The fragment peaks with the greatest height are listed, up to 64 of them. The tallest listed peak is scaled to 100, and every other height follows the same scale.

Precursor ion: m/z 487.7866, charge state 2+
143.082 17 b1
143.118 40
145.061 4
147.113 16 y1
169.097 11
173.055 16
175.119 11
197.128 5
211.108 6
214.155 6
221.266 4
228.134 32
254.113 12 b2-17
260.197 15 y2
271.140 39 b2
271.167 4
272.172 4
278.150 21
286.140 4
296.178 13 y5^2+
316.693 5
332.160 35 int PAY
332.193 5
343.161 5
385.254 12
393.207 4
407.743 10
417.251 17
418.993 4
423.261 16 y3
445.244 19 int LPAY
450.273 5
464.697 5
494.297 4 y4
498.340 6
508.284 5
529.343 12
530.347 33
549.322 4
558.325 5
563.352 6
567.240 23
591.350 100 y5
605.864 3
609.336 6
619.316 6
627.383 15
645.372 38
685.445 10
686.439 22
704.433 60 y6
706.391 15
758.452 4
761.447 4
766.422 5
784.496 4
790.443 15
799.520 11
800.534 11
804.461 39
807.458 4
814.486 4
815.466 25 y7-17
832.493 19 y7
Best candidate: [+43.0058]-VQLPAYLK (0.99)
Modifications: carbamylation on the N-terminus
Elemental formula: C46H75N11O12
Theoretical neutral mass: 973.5597 Da
Protein match: CDGSH iron-sulfur domain-containing protein 2 (CISD2, Q8N5K1)
Protein's organism: Homo sapiens
Order not shown by the fragments: none

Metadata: Sample origin: Homo sapiens. The sample: strain: NB4; material: cells; medium: RPMI-1640; method: label-free nanoLC-MS/MS, Q Exactive, Top10 HCD. Digestion was done with trypsin. The fragmentation method was HCD.